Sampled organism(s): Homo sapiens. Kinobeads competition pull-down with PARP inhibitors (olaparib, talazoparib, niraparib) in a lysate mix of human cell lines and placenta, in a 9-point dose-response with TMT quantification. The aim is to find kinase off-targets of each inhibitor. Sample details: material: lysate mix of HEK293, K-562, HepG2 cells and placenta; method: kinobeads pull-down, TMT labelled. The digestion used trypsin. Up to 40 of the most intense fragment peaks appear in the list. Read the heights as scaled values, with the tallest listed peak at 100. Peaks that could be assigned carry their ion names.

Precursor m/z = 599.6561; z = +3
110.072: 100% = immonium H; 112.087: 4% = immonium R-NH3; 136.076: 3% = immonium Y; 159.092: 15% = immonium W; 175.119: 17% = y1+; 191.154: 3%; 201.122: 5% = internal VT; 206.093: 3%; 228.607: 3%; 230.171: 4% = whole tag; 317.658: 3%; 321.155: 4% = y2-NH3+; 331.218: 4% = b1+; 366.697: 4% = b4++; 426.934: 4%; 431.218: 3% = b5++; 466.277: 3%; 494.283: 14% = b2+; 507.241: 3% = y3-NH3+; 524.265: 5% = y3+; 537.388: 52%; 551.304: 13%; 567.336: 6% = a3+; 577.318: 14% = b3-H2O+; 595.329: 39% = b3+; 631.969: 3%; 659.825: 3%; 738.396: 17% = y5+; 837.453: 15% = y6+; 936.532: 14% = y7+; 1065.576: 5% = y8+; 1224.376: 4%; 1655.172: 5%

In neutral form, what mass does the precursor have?
The calculation (m/z − 1.00728) × 3 returns 1795.946 Da.

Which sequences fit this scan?
(tmt)-TYTHEVVTLWYR (almost certain, 99%)

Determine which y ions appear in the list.
y1, y3, y5, y6, y7 and y8.

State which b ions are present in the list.
b1, b2, b3, b4 and b5.

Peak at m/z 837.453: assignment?
The m/z 837.453 peak is y6+, meaning the last 6 residues (VTLWYR), charge 1+.